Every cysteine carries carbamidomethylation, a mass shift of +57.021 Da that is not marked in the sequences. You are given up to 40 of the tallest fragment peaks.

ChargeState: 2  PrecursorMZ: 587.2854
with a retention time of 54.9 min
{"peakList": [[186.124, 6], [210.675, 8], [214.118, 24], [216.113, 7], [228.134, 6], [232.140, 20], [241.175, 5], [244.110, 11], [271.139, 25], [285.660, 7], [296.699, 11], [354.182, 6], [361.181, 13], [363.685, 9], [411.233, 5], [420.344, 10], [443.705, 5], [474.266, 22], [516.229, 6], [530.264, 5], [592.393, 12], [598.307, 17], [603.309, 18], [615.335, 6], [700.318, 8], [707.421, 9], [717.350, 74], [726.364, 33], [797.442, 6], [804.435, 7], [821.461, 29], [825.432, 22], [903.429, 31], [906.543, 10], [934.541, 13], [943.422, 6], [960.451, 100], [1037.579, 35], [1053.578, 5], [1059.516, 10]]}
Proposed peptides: {"[Carbamyl]-AVGWNELEGR": 0.99}
Mods: carbamylation on the N-terminus
Elemental formula: C50H76N16O17
Calculated monoisotopic mass: 1172.5574 Da
Precursor error: -1.0 ppm
Intensity explained: 57%
Bond coverage: 8 of 9
Organism: Homo sapiens
Stretches of unproven order: G9-R10
Assigned peaks: 186.124 is a2 | 214.118 is b2 | 216.113 is int GW-CO | 232.140 is y2 | 244.110 is int GW | 271.139 is b3 | 361.181 is y3 | 443.705 is y7-NH3 2+ | 474.266 is y4 | 530.264 is y9 2+ | 603.309 is y5 | 717.350 is y6 | 903.429 is y7 | 943.422 is y8-NH3 | 960.451 is y8 | 1059.516 is y9

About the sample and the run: Sample origin: Homo sapiens. Recorded for this sample: strain: BT-474; material: cultured breast cancer cells; extract: full proteome, hydrophilic strong anion exchange fractionation; fraction: 14. Proteins were digested with trypsin. Fragmentation: HCD.